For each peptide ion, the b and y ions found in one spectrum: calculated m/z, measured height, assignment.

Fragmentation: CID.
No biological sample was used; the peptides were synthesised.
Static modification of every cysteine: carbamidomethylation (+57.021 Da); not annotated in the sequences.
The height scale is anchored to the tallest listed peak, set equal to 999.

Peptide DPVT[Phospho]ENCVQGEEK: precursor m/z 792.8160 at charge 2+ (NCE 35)
276.155 140 y2+
312.155 200 b3+
405.198 30 y3+
425.192 20 y7++
462.219 509 y4+
493.169 30 b4+
590.278 350 y5+
622.212 180 b5+
686.776 699 y11++
689.346 210 y6+
735.303 999 y12++
736.255 160 b6+
849.377 290 y7+
896.286 60 b7+
963.420 719 y8+
995.354 120 b8+
1092.463 210 y9+
1123.413 200 b9+
1180.434 20 b10+
1273.477 360 y10+
1309.477 80 b11+
1372.545 20 y11+
1438.519 60 b12+

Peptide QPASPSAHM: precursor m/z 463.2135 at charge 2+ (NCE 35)
271.623 50 y5++
287.117 10 y2+
315.139 10 y6++
350.658 70 y7++
358.154 20 y3+
388.688 20 b8++
399.184 20 y8++
445.186 300 y4+
542.239 999 y5+
629.271 50 y6+
700.308 30 y7+

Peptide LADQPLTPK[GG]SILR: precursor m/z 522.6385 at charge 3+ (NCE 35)
175.119 40 y1+
185.128 140 b2+
201.147 30 y3++
288.203 50 y2+
300.155 70 b3+
365.732 30 y5++
401.287 50 y3+
414.259 999 y6++
428.214 120 b4+
464.782 500 y7++
488.319 200 y4+
539.798 40 b9++
569.851 519 y9++
583.314 30 b10++
633.880 110 y10++
638.351 140 b6+
639.856 120 b11++
691.394 659 y11++
696.398 20 b12++
726.912 320 y12++
730.457 30 y5+
739.398 180 b7+
827.510 170 y6+
928.557 40 y7+
1138.694 30 y9+

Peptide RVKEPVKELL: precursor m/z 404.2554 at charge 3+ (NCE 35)
132.102 70 y1+
245.186 20 y2+
256.177 60 b2+
257.161 220 b4++
305.687 50 b5++
349.726 599 y6++
355.221 90 b6++
374.229 10 y3+
384.272 200 b3+
419.269 40 b7++
483.790 60 b8++
502.324 80 y4+
513.314 190 b4+
540.332 999 b9++
601.392 30 y5+
698.445 150 y6+
709.436 10 b6+

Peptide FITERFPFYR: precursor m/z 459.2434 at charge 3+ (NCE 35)
261.160 100 b2+
291.655 20 y4++
397.713 20 b6++
507.761 20 y7++
558.285 999 y8++
582.303 20 y4+
614.827 30 y9++

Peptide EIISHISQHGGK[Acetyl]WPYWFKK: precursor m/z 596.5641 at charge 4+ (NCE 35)
243.134 50 b2+
257.811 30 y5+++
275.208 40 y2+
304.681 30 y4++
349.186 10 b9+++
356.218 30 b3+
387.200 30 b11+++
422.276 120 y3+
427.897 20 y9+++
434.739 430 y6++
443.250 10 b4+
443.902 30 b12+++
446.905 40 y10+++
454.745 20 b8++
492.591 110 y11+++
505.928 50 b13+++
523.275 410 b9++
527.779 30 y7++
535.277 20 y12+++
538.279 50 b14+++
551.786 160 b10++
564.288 280 y13+++
580.309 120 b5+
601.982 50 y14+++
608.355 619 y4+
612.832 10 y8++
641.343 70 y9++
647.669 350 y15+++
654.660 30 b16+++
665.349 90 b12++
669.853 350 y10++
676.680 999 y16+++
693.393 10 b6+
703.683 20 b17+++
714.374 779 y17+++
738.383 180 y11++
746.381 230 b18+++
752.069 100 y18+++
758.389 190 b13++
771.419 120 y5+
780.425 50 b7+
802.412 30 y12++
806.915 20 b14++
845.928 110 y13++
868.472 320 y6+
888.447 60 b15++
902.470 40 y14++
908.484 40 b8+
981.487 40 b16++
1045.542 70 b9+
1054.551 20 y7+
1055.021 20 b17++

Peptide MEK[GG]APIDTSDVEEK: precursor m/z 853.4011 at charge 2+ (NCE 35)
276.155 10 y2+
405.198 20 y3+
503.228 200 b3+
504.266 70 y4+
566.772 20 y10++
574.265 390 b4+
619.293 20 y5+
706.325 40 y6+
723.360 260 y12++
784.402 60 b6+
787.881 20 y13++
807.373 110 y7+
899.429 50 b7+
922.400 130 y8+
1000.477 20 b8+
1035.484 20 y9+
1087.509 10 b9+
1132.537 999 y10+
1202.536 30 b10+
1203.574 330 y11+
1301.604 30 b11+
1430.647 40 b12+
1445.712 10 y12+
1559.689 20 b13+

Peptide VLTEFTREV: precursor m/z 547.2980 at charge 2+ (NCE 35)
213.160 260 b2+
247.129 40 y2+
314.207 100 b3+
403.230 170 y3+
424.237 20 b7++
441.222 320 y7++
443.250 110 b4+
488.759 400 b8++
497.764 60 y8++
504.278 290 y4+
590.318 90 b5+
651.346 490 y5+
691.366 50 b6+
780.389 210 y6+
847.467 230 b7+
881.436 999 y7+
976.510 160 b8+
994.520 30 y8+

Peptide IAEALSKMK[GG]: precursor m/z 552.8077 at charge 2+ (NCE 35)
185.128 120 b2+
261.156 270 y1+
304.165 10 y4++
314.171 140 b3+
357.213 130 b7++
360.707 20 y5++
385.208 340 b4+
392.196 230 y2+
396.226 10 y6++
422.733 70 b8++
460.747 190 y7++
496.266 280 y8++
498.292 380 b5+
520.291 430 y3+
585.324 90 b6+
607.323 999 y4+
713.419 120 b7+
720.407 430 y5+
791.444 280 y6+
844.460 310 b8+
920.487 180 y7+
991.524 40 y8+

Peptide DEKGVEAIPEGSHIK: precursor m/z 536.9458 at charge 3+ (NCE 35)
199.132 10 y3++
245.077 20 b2+
365.174 80 b7++
373.172 10 b3+
384.206 999 y7++
421.716 90 b8++
440.748 30 y8++
470.243 20 b9++
476.267 10 y9++
529.262 10 b5+
541.309 30 y5+
618.833 20 y12++
658.304 40 b6+
670.352 50 y6+
675.320 30 b13++
682.880 130 y13++
729.341 430 b7+
731.862 50 b14++
767.405 699 y7+
842.425 370 b8+